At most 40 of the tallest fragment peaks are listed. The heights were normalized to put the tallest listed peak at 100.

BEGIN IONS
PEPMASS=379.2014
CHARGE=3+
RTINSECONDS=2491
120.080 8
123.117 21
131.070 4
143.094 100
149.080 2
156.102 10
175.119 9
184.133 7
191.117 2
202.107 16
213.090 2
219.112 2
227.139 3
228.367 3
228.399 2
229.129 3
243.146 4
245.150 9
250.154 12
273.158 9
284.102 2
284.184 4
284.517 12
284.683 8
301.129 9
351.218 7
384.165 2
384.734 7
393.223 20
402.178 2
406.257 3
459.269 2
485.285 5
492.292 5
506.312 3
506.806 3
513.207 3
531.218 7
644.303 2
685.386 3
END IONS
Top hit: YHTEIVFAR, 0.95
Mods: none; Theoretical neutral mass: 1134.5822 Da; Cleavages seen: 6 of 8; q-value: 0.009; Measured neutral mass: 1134.582 Da; Stretches of unproven order: Y1-H2, F7-A8
Annotation:
120.08  immonium F
175.12  y1
229.13  y2-NH3
301.13  b2
384.17  b3-H2O
393.22  y3
402.18  b3
492.29  y4
513.21  b4-H2O
531.22  b4
644.30  b5

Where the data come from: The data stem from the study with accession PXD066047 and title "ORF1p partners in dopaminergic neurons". The study's record names Homo sapiens and Mus musculus. Sample conditions: material: differentiated dopaminergic neurons. Protease for the digest: trypsin. MS instrument: Orbitrap Exploris 480 | fragmentation: HCD.